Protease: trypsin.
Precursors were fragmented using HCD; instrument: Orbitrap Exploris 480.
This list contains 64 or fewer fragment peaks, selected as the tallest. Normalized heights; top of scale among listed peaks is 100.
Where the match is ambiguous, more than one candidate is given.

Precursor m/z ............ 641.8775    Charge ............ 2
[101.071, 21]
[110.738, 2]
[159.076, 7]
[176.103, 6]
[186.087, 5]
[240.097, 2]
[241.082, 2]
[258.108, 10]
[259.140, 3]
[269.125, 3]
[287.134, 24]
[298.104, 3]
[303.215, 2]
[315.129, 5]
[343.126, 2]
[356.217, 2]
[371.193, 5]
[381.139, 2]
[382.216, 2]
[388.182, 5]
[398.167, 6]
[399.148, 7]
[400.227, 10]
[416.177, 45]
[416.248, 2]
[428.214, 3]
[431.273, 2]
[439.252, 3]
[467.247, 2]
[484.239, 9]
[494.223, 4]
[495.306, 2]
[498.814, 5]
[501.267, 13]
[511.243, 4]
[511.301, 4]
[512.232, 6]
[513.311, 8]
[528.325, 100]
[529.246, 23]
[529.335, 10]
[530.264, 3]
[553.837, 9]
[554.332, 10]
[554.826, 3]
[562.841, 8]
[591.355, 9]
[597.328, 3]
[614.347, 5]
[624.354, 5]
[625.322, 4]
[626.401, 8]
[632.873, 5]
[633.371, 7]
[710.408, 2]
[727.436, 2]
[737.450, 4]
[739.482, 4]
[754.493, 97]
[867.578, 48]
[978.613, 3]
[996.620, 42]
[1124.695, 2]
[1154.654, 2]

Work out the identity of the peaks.
ion	m/z
y2+	303.215
y3+	431.273
y4+	528.325
y6+	754.493
y7+	867.578
y8+	996.620
y8++	498.814
y9++	562.841
y10++	591.355
b2+	159.076
b3+	287.134
b4+	416.177
y4-NH3+	511.301
y8-H2O+	978.613
y9-H2O++	553.837
y9-NH3++	554.332
b3-H2O+	269.125
b4-H2O+	398.167
b4-NH3+	399.148
b5-NH3+	512.232
b6-NH3+	625.322
a3+	259.140
a4+	388.182
precursor-H2O++	632.873
precursor-NH3++	633.371
internal GQ	186.087
internal QE-H2O	240.097
internal QE	258.108
internal GQE	315.129
internal EII	356.217
internal QEI	371.193
internal GQEI	428.214
internal LPQR	495.306
immonium Q	101.071

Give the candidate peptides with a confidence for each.
TGQEIILPQRK 99%

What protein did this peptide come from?
Vitamin B12-dependent ribonucleotide reductase (Amuc_1970, B2UNR7), residues 14 to 24.

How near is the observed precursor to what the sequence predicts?
Theory gives m/z 641.8775; the error is then 0.0 ppm.